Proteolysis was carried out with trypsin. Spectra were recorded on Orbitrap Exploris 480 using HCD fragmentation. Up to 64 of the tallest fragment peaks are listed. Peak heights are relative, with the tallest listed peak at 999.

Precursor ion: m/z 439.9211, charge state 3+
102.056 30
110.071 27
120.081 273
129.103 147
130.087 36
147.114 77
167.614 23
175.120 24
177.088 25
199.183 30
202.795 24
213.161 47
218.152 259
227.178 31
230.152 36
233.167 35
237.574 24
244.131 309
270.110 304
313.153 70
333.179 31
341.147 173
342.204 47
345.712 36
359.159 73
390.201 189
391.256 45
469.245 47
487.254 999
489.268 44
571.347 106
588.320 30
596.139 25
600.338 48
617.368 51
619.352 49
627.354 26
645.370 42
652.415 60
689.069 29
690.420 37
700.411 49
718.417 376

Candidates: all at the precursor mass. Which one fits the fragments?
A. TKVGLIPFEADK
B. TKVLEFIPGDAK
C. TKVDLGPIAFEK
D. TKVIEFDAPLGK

B, which is TKVLEFIPGDAK. b and y ions matched: 3 for A, 10 for B, 2 for C and 5 for D.

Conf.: 99%
Fragment ions: 102.06 is immonium E | 120.08 is immonium F | 129.10 is y1-H2O | 130.09 is y1-NH3 | 147.11 is y1 | 213.16 is VL internal | 218.15 is y2 | 230.15 is b2 | 244.13 is y5++ | 270.11 is PGD internal | 333.18 is y3 | 341.15 is PGDA internal | 342.20 is VLE internal | 390.20 is y4 | 469.25 is y5-H2O | 487.25 is y5 | 571.35 is b5 | 600.34 is y6 | 690.42 is a6 | 700.41 is b6-H2O | 718.42 is b6